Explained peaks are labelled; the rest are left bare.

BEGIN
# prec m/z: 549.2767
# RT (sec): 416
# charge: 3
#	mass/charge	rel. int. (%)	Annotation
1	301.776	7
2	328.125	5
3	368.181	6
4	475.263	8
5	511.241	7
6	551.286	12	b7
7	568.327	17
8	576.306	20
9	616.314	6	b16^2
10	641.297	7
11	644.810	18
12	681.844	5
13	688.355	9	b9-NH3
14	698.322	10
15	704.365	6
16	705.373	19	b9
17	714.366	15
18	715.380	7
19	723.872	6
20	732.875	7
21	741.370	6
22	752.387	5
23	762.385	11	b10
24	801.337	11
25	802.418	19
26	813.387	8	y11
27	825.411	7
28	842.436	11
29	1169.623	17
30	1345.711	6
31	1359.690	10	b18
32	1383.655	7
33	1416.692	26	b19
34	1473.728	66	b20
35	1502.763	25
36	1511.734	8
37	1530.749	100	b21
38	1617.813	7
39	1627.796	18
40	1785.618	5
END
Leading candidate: KGPGPGGPGGAGGARGGAGGGP
Certainty: 90%
Could also be: none in contention
PTMs: none; Calculated monoisotopic mass: 1644.8081 Da; Precursor error: +0.1 ppm; Cleavages seen: 9 of 21; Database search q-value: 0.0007; Protein: Neurogranin (Nrgn, P60761); Location: 54-75; Organism: Mus musculus; Precursor neutral mass: 1644.808 Da
Likely co-fragmented peptide: KQLQSEQPQTAAARS (3+, m/z 548.29): y5 475.263, y6 576.306, y7 704.365, b7 842.436

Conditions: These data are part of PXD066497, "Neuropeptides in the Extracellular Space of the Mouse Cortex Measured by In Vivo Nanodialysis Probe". The sample comes from Mus musculus. Was there a digestion step? No, the peptides were measured without protease treatment. The instrument used was timsTOF Pro.